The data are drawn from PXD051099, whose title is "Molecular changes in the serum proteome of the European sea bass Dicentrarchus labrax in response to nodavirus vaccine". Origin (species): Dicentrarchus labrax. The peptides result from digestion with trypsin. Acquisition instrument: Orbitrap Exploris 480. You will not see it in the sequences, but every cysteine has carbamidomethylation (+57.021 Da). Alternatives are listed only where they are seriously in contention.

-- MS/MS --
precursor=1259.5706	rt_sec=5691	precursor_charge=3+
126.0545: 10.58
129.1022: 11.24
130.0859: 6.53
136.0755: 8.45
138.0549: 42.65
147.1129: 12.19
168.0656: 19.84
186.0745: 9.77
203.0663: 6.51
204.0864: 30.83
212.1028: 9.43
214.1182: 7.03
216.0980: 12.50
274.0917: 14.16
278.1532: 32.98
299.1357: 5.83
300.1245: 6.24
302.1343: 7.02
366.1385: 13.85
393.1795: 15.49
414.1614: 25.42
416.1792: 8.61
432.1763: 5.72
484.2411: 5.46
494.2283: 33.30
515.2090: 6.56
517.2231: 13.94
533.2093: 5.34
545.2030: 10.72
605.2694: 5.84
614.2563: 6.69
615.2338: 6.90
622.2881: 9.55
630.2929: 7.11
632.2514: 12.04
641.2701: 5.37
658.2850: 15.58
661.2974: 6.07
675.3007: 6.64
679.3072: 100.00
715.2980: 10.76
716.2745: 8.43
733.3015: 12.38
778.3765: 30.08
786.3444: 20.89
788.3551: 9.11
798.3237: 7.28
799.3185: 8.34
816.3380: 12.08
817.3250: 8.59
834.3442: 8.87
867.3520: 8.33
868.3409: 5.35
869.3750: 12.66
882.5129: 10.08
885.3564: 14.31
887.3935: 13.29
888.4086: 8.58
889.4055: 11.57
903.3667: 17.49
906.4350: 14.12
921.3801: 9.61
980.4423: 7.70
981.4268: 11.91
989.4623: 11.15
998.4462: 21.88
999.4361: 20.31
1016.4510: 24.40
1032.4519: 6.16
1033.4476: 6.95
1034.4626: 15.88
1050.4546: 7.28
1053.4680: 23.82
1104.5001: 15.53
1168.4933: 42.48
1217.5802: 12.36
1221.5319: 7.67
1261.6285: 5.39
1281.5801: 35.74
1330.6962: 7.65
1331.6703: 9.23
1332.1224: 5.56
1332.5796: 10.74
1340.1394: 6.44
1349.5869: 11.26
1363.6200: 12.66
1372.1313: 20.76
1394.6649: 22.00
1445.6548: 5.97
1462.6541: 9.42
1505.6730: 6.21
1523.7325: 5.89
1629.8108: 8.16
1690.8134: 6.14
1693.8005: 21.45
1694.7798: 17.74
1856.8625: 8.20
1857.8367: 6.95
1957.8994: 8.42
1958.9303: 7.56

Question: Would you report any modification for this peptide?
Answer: Yes - oxidation on M26.

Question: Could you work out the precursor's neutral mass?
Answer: It is 3775.690 Da, since (m/z − 1.00728) × 3 gives that value.

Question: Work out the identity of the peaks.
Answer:
- y1+, 147.11
- y2+, 278.15
- y3+, 393.18
- y4+, 494.23
- y5+, 622.29
- y6+, 679.31
- y7+, 778.38
- y8+, 906.44
- y9+, 1053.47
- y10+, 1168.49
- y11+, 1281.58
- y12+, 1394.66
- y15+, 1693.80
- y16+, 1856.86
- y17+, 1957.90
- y24++, 1372.13
- b2+, 203.07
- b3+, 302.13
- b4+, 416.18
- b5+, 517.22
- b6+, 632.25
- b7+, 733.30
- b8+, 834.34
- b9+, 921.38
- b10+, 1034.46
- b13+, 1332.58
- y1-H2O+, 129.10
- y1-NH3+, 130.09
- y6-H2O+, 661.30
- y8-NH3+, 889.41
- y10-CH4SO+, 1104.50
- y11-CH4SO+, 1217.58
- y24-NH3++, 1363.62
- b7-NH3+, 716.27
- b8-H2O+, 816.34
- b8-NH3+, 817.33
- b9-H2O+, 903.37
- b10-H2O+, 1016.45
- PN internal, 212.10
- VN internal, 214.12
- NT internal, 216.10
- PNS internal, 299.14
- PNSD internal, 414.16
- PNSDM internal, 545.20
- PNSDML internal, 658.29
- imm(Y), 136.08

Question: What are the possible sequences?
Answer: SDVNTDTTSLPNSDMLQTYGNQLLDM(ox)QVGQTDMK, 0.99

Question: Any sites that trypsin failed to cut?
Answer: No, none.

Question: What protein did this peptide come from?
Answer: Vitellogenin domain-containing protein (apobb.1, A0A8C4GX89), residues 1154 to 1187.

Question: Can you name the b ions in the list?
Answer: b2, b3, b4, b5, b6, b7, b8, b9, b10 and b13.